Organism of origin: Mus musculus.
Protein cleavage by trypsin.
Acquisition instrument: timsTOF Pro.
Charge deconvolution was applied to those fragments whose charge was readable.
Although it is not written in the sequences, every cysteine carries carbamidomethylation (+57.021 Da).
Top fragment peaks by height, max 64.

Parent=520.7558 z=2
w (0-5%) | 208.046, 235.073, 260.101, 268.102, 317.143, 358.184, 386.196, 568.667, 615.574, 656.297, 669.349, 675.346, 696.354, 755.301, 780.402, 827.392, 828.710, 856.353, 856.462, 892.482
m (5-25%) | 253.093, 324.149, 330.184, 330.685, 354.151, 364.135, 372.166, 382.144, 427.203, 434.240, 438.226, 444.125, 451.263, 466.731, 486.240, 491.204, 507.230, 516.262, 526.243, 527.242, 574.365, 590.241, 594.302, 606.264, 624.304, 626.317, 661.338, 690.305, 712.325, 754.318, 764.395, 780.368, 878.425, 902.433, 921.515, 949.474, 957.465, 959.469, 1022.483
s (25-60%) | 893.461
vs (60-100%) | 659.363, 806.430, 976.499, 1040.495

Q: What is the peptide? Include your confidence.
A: M(+15.99)SFHAYIR 0.90

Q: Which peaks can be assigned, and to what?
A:
235.07 → b2+
260.10 → b4++
330.18 → y5++
354.15 → a3+
364.14 → b3-H2O+
372.17 → internal-SFH
382.14 → b3+
434.24 → y3-NH3+
438.23 → y7-H2O++
451.26 → y3+
526.24 → b5-CH4SO+
590.24 → b5+
659.36 → y5+
806.43 → y6+
893.46 → y7+
1040.50 → prec+

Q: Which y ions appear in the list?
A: y3, y5, y6 and y7.

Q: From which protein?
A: Nuclear protein localization protein 4 homolog (Nploc4, P60670), residues 162 to 169.

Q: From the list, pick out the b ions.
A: b2, b3, b4 and b5.

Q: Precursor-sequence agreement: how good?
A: Compared with the calculated m/z (520.7527), the error amounts to +5.9 ppm.